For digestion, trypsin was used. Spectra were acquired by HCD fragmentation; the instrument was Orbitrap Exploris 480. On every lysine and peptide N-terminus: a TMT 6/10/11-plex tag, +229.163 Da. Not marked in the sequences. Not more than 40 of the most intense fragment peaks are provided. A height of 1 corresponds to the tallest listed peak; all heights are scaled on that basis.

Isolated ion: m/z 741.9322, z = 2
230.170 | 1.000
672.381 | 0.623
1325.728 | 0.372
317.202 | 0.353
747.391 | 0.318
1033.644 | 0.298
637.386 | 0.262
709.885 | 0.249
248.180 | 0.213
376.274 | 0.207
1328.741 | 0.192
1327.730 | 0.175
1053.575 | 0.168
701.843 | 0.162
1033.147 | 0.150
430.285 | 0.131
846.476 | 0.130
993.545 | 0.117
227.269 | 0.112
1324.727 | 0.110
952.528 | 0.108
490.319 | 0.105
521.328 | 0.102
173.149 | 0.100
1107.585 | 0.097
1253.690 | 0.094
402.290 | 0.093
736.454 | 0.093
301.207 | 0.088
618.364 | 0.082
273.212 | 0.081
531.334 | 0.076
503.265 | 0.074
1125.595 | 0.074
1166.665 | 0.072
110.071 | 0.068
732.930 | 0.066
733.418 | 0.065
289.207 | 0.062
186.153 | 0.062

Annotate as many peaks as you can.
230.170: cleaved tag, 289.207: a1, 317.202: b1, 376.274: y1, 402.290: a2, 430.285: b2, 490.319: y2, 531.334: b3, 618.364: b4, 637.386: y3, 732.930: precursor-18(2+), 733.418: precursor-17(2+), 736.454: y4, 846.476: b6, 952.528: y6, 993.545: b7, 1053.575: y7, 1107.585: b8, 1166.665: y8

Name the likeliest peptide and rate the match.
  SITSEVFNK [0.99]

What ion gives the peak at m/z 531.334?
m/z 531.334 corresponds to b3, i.e. the first 3 residues (SIT), charge 1+.

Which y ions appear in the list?
y1, y2, y3, y4, y6, y7 and y8.